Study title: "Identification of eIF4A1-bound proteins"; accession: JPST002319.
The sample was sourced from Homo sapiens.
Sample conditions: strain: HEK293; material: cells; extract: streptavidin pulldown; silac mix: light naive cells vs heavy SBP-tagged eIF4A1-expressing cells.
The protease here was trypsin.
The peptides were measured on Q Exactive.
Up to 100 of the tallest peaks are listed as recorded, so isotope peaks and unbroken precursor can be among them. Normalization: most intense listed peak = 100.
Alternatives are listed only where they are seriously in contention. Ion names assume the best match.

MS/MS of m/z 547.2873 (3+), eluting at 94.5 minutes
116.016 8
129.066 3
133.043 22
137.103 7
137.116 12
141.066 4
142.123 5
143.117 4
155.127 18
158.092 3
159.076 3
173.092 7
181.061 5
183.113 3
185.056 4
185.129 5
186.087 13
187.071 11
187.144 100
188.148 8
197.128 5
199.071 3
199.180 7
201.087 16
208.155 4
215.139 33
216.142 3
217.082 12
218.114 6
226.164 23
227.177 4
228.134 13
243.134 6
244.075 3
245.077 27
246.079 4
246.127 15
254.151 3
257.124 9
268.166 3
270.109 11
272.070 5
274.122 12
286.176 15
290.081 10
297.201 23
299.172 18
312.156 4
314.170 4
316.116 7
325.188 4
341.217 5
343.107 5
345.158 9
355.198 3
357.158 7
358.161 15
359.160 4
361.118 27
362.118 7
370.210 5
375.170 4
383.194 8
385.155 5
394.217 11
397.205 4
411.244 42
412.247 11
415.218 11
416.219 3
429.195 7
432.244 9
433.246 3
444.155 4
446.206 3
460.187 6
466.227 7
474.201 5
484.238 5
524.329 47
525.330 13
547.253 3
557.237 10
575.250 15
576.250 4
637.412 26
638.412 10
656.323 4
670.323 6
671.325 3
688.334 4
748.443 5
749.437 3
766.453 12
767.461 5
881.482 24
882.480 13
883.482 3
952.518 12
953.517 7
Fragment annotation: {"155.127": "y1", "226.164": "y2", "297.201": "y3", "411.244": "y4", "524.329": "y5", "637.412": "y6", "766.453": "y7", "881.482": "y8", "952.518": "y9", "215.139": "b2", "286.176": "b3", "415.218": "b4", "575.250": "b5", "688.334": "b6", "137.116": "y1-H2O", "208.155": "y2-H2O", "394.217": "y4-NH3", "748.443": "y7-H2O", "432.244": "y8-H2O++", "197.128": "b2-H2O", "268.166": "b3-H2O", "397.205": "b4-H2O", "557.237": "b5-H2O", "670.323": "b6-H2O", "187.144": "a2", "547.253": "a5", "158.092": "int NA-CO", "159.076": "int AD-CO", "173.092": "int AE-CO", "185.129": "int IA", "186.087": "int NA", "187.071": "int AD", "199.180": "int LI-CO", "201.087": "int AE", "217.082": "int DE-CO", "227.177": "int LI", "228.134": "int IN", "243.134": "int EL", "245.077": "int DE", "246.127": "int C[+57.0215]L-CO", "257.124": "int NAA", "272.070": "int EC[+57.0215]-H2O", "274.122": "int C[+57.0215]L", "290.081": "int EC[+57.0215]", "299.172": "int INA", "314.170": "int IAE", "316.116": "int ADE", "341.217": "int LIN", "343.107": "int AEC[+57.0215]-H2O", "345.158": "int C[+57.0215]LA", "358.161": "int DEL", "361.118": "int AEC[+57.0215]", "370.210": "int INAA", "429.195": "int LADE", "460.187": "int C[+57.0215]LAD", "474.201": "int IAEC[+57.0215]", "133.043": "imm. C(cam)", "188.148": "a2 M+1", "216.142": "b2 M+1", "246.079": "int DE M+1", "362.118": "int AEC[+57.0215] M+1", "412.247": "y4 M+1", "416.219": "b4 M+1", "525.330": "y5 M+1", "576.250": "b5 M+1", "638.412": "y6 M+1", "671.325": "b6-H2O M+1", "767.461": "y7 M+1", "882.480": "y8 M+1", "883.482": "y8 M+2", "953.517": "y9 M+1"}
First choice: TIAEC[+57.0215]LADELINAAK[+8.0142], firm
Modified residues: carbamidomethylation on C5 and a heavy SILAC label on K15
Chemical formula: C63[13C]6H118N16[15N]2O25S
Intensity explained: 87%
Cleavages seen: 13 of 14
Protein's organism: Homo sapiens